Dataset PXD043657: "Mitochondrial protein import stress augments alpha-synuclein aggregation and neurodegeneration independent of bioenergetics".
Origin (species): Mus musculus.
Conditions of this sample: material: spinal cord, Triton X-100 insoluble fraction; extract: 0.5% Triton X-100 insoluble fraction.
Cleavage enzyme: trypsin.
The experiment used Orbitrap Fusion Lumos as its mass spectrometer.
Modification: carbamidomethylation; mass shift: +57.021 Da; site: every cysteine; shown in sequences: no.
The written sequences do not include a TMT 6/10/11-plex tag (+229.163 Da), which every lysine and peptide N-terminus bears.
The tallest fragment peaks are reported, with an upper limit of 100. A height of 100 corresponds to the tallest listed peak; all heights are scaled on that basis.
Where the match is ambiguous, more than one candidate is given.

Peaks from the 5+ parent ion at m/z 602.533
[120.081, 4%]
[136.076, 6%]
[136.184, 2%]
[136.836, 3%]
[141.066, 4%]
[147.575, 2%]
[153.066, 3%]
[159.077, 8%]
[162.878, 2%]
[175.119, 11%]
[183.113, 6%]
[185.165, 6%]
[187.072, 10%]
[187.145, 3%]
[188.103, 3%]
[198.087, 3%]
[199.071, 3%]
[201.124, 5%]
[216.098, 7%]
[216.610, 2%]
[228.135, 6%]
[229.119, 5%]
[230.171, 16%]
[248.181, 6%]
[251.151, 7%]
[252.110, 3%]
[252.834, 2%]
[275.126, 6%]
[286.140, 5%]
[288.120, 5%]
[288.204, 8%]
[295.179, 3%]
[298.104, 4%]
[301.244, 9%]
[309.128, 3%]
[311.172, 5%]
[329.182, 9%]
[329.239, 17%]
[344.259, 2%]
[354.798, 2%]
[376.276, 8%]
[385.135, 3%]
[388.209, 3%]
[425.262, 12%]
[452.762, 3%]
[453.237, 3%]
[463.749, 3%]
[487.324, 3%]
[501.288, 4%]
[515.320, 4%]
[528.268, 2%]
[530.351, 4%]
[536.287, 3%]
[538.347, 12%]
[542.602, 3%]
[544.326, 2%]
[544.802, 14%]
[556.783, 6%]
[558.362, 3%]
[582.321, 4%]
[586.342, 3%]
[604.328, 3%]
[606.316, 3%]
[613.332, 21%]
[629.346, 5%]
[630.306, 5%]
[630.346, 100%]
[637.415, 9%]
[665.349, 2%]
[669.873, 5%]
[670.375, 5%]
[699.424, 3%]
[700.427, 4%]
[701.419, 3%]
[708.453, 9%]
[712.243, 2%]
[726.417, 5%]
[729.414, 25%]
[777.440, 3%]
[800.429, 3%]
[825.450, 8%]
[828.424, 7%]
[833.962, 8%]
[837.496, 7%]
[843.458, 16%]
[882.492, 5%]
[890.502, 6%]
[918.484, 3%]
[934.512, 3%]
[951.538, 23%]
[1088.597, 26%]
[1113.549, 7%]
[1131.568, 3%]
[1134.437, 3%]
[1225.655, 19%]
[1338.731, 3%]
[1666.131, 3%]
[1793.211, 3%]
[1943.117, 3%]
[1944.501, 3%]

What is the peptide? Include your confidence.
* VWDVNTGEVLNTLIHHNEAVLHLR (confidence 99%)

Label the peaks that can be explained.
175.12 [y1], 288.20 [y2], 425.26 [y3], 538.35 [y4], 637.42 [y5], 708.45 [y6], 837.50 [y7], 951.54 [y8], 1088.60 [y9], 544.80 [y9++], 1225.66 [y10], 613.33 [y10++], 1338.73 [y11], 669.87 [y11++], 726.42 [y12++], 833.96 [y14++], 890.50 [y15++], 329.24 [b1], 515.32 [b2], 630.35 [b3], 729.41 [b4], 843.46 [b5], 934.51 [y8-NH3], 536.29 [y9-NH3++], 604.33 [y10-H2O++], 825.45 [b5-H2O], 1113.55 [b8-NH3], 301.24 [a1], 487.32 [a2], 701.42 [a4], 141.07 [TG-H2O internal], 159.08 [TG internal], 187.07 [GE internal], 188.10 [NT-CO internal], 198.09 [NT-H2O internal], 201.12 [EV-CO internal], 216.10 [NT internal], 228.14 [LN internal], 229.12 [EV internal], 251.15 [IH internal], 252.11 [HN internal], 275.13 [HH internal], 286.14 [GEV internal], 288.12 [TGE internal], 311.17 [LNT-H2O internal], 329.18 [LNT internal], 388.21 [IHH internal], 230.17 [cleaved tag], 670.38 [y11++ isotope]